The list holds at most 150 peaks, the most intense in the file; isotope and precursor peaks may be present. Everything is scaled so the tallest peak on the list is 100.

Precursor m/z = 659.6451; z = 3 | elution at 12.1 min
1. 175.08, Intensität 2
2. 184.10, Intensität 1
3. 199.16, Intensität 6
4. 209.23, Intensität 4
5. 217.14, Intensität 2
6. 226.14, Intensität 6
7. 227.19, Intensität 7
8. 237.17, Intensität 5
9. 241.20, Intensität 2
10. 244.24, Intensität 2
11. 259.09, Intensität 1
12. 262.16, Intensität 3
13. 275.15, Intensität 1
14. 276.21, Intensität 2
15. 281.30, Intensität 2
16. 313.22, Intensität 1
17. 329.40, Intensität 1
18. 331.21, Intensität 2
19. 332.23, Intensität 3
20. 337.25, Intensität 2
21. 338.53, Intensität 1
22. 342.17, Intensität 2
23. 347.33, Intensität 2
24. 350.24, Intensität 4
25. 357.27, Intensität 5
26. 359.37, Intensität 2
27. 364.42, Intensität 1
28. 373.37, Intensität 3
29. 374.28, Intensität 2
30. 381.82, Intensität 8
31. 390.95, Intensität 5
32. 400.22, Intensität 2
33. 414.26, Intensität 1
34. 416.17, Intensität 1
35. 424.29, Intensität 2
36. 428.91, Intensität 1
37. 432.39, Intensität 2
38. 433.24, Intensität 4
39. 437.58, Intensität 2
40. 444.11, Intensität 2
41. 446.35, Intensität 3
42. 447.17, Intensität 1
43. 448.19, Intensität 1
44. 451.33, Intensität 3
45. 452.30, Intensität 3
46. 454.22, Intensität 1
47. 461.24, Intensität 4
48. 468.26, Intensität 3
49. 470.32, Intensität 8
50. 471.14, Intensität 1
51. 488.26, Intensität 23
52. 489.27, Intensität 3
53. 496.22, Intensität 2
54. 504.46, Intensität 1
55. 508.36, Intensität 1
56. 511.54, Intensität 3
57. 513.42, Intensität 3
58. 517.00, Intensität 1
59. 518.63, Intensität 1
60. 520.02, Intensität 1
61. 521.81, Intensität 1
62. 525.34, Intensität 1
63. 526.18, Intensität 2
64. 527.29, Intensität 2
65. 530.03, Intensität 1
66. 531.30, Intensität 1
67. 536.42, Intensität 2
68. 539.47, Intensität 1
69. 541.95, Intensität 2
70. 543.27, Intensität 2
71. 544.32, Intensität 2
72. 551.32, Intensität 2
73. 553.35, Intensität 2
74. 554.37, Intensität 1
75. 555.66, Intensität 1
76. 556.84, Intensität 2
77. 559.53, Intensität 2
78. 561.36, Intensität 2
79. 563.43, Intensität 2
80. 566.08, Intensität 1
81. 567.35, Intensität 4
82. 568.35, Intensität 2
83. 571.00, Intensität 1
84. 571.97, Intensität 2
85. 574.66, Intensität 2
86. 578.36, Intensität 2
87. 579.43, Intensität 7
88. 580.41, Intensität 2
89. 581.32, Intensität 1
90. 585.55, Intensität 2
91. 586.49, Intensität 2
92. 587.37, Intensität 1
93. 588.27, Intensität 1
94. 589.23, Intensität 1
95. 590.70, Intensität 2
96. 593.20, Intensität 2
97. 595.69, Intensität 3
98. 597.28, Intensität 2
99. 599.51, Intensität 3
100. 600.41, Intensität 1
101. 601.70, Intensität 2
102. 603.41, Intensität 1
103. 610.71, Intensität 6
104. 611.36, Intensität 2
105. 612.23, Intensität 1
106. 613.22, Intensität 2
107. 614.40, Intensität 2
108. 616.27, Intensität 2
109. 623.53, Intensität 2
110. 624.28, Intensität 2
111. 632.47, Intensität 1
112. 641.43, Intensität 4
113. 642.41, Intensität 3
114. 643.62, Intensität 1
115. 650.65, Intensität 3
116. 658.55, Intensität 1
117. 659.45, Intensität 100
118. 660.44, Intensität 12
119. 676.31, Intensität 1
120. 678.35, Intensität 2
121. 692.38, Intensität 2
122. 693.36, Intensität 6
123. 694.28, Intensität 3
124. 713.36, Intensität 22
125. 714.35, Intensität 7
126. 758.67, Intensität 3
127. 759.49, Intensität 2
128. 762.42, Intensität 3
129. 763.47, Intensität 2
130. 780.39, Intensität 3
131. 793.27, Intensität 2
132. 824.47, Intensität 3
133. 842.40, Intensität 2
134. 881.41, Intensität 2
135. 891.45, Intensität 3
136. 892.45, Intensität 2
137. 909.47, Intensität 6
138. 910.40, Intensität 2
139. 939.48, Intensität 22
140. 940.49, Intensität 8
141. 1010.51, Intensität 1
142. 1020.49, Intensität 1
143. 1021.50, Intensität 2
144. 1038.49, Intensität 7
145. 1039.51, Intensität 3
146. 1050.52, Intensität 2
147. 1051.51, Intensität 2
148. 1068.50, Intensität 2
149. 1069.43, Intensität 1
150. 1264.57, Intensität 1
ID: HVLTQNSEEPEPQPEDK
Conf.: firm, 99%
Other possibilities: none
Mods: none; Chemical formula: C83H129N23O33; Monoisotopic mass: 1975.9123 Da; Precursor mass error: +0.6 ppm; Bond coverage: 13 of 16; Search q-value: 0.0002; Protein: Mucin-like protein 3 (Mucl3, Q3TNW5); Order taken from the database: H1-V2, P14-E15, D16-K17
Ions assigned: y2+ (262.16), y4+ (488.26), y5+ (616.27), y6+ (713.36), y6++ (357.27), y7+ (842.40), y8+ (939.48), y8++ (470.32), y9+ (1068.50), y10++ (599.51), b2+ (237.17), b3+ (350.24), b4+ (451.33), b4++ (226.14), b5+ (579.43), b6+ (693.36), b7+ (780.39), b7++ (390.95), b8+ (909.47), b9+ (1038.49), b11+ (1264.57), b3-H2O+ (332.23), b4-H2O+ (433.24), b5-H2O+ (561.36), b7-H2O+ (762.42), b8-H2O+ (891.45), b8-H2O++ (446.35), b9-H2O+ (1020.49), a2+ (209.23), a5+ (551.32), y4+ isotope (489.27), b5+ isotope (580.41), b6+ isotope (694.28), y6+ isotope (714.35), b8+ isotope (910.40), y8+ isotope (940.49), b9+ isotope (1039.51), y9+ isotope (1069.43)

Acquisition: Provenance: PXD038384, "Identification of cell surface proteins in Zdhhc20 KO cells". Taxonomy: Mus musculus. Experimental condition: material: pancreatic cancer cells; genotype: wild type (parental); extract: cell surface biotinylation enrichment. The digesting enzyme was trypsin. Recorded with HCD fragmentation (instrument: Orbitrap Fusion Lumos). Low-resolution MS/MS; allow 0.5 m/z on fragment masses.